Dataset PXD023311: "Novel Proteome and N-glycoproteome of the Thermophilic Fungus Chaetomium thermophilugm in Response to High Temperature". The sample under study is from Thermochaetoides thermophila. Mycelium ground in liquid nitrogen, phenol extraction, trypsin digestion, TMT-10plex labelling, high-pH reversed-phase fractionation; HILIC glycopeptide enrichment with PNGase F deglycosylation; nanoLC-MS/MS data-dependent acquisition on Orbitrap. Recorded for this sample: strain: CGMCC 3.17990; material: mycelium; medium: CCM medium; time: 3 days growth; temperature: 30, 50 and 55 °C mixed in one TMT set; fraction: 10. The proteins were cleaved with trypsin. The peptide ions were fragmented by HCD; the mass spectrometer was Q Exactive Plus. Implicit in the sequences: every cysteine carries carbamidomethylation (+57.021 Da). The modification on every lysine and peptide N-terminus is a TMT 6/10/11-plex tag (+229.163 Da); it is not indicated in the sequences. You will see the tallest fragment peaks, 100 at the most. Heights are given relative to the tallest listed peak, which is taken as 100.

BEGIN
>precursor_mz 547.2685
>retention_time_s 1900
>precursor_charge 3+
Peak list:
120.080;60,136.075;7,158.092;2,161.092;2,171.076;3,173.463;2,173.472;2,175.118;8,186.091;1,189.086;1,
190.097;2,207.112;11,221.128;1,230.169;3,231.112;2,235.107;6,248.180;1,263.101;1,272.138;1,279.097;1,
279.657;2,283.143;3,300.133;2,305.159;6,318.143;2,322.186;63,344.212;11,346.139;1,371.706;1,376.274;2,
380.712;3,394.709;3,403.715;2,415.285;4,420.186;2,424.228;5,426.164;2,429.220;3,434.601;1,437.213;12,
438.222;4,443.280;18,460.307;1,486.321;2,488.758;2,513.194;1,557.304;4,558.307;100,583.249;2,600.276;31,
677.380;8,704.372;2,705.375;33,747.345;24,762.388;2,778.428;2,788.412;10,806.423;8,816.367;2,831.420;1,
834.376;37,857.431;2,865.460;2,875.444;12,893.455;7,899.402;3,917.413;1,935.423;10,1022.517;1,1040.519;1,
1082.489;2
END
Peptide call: NVDFTSFYDFR, 0.99
PTMs: only the fixed ones
Formula: C74[13C]4H107N16[15N]O22
Calculated monoisotopic mass: 1638.7881 Da
Explained intensity: 89%
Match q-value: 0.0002
From protein: Thioredoxin domain-containing protein (CTHT_0038460, G0S8L0)
Residues: 95-105
Organism: Chaetomium thermophilum
Precursor neutral mass: 1638.784 Da
Residues whose order the peaks leave open: none
Peak labels: y1 = 175.118 | y2 = 322.186 | y3 = 437.213 | y4 = 600.276 | y5 = 747.345 | y6 = 834.376 | y7 = 935.423 | y8 = 1082.489 | b1 = 344.212 | b2 = 443.280 | b3 = 558.307 | b4 = 705.375 | b5 = 806.423 | b6 = 893.455 | b7 = 1040.519 | y1-NH3 = 158.092 | y2-NH3 = 305.159 | y3-NH3 = 420.186 | y4-NH3 = 583.249 | y6-H2O = 816.367 | y7-H2O = 917.413 | b5-H2O = 788.412 | b6-H2O = 875.444 | b7-H2O = 1022.517 | a2 = 415.285 | a4 = 677.380 | a5 = 778.428 | a6 = 865.460 | internal TS-CO = 161.092 | internal TS-H2O = 171.076 | internal TS = 189.086 | internal SF-CO = 207.112 | internal SF = 235.107 | internal DF = 263.101 | internal YD = 279.097 | internal FYD = 426.164 | internal SFYD = 513.194 | imm F = 120.080 | imm Y = 136.075 | cleaved tag = 230.169